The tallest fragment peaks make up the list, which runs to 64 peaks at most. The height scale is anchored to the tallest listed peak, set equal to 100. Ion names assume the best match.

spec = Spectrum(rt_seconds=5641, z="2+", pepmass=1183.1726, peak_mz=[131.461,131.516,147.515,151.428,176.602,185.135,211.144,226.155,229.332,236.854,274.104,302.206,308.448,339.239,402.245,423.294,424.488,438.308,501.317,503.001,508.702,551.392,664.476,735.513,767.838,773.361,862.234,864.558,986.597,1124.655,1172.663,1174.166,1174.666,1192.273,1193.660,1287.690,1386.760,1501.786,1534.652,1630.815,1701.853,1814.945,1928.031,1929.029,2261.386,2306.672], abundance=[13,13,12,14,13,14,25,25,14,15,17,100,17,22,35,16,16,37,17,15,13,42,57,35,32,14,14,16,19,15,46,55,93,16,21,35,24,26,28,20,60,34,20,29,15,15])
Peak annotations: 402.245 y3+; 501.317 y4+; 986.597 y9+; 1172.663 y11+; 1287.690 y12+; 1386.760 y13+; 1501.786 y14+; 1630.815 y15+; 1701.853 y16+; 1814.945 y17+; 1928.031 y18+; 226.155 b2+; 339.239 b3+; 438.308 b4+; 551.392 b5+; 664.476 b6+; 735.513 b7+; 864.558 b8+; 1174.166 prec-H2O++; 1174.666 prec-NH3++; 211.144 int(PL); 423.294 int(PLVI); 1929.029 y18+ isotope
First choice: KPLVIIAEDVDGEALSTLVLNR
P(correct): 0.99
Formula: C105H181N27O34; Calculated mass: 2364.3264 Da; Explained intensity: 63%; Cleavages seen: 13 of 21; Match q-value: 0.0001; Protein: 60 kDa heat shock protein, mitochondrial (HSPD1, P10809); Location: 269-290; Observed mass: 2364.331 Da

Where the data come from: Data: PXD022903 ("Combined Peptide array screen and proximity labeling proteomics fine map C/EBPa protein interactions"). Species of origin: Homo sapiens. Recorded for this sample: strain: NB4; material: cells; genotype: BirA* ligase only (control); extract: neutravidin pulldown of biotinylated proteins; method: BioID, label-free DDA, Q Exactive HF-X. Enzymatic digestion was performed using trypsin. The fragments were produced by HCD.